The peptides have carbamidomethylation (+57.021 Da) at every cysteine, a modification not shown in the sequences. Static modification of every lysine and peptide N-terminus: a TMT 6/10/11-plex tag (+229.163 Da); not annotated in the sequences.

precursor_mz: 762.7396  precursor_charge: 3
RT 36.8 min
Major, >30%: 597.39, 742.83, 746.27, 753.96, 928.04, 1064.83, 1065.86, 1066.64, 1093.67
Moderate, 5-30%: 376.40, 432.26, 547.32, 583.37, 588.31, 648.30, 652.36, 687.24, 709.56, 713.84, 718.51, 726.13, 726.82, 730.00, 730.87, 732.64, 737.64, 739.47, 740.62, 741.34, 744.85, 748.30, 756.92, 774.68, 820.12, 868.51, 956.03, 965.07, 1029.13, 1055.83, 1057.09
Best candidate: SDSETSKPQESFEK
Probability: 0.99
Other candidates: nothing close
Mass error: -1.1 ppm
Cleavages seen: 8 of 13
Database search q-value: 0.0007
Protein match: CASP8-associated protein 2 (CASP8AP2, Q9UKL3)
Order not shown by the fragments: S1-D2, S3-E4, T5-S6, P8-Q9, F12-E13
Explained peaks:
- 376.40: y(1)
- 432.26: b(2)
- 547.32: y(7)^2+ or y(10)^3+
- 588.31: b(7)-H2O^2+
- 597.39: b(7)^2+
- 648.30: b(4)
- 652.36: y(3)
- 726.13: y(8)^2+
- 739.47: y(4)
- 740.62: y(4) 13C
- 756.92: parent-H2O^3+
- 774.68: b(10)^2+
- 820.12: y(10)^2+
- 868.51: y(5)
- 928.04: y(12)^2+
- 956.03: b(13)^2+
- 1093.67: y(7)

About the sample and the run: The sample was obtained from Homo sapiens. Sample conditions: run type: fraction series; strain: Jurkat; material: cells; health: T-cell acute lymphoblastic leukemia cell line; time: 4 hours; tmt channels: vehicle (DMSO) x3, ALV1 1 µM, ALV2 1 µM; fraction: 22. Protease for the digest: trypsin. Setup: Orbitrap Fusion Lumos, CID. Low-resolution MS/MS; allow 0.5 m/z on fragment masses.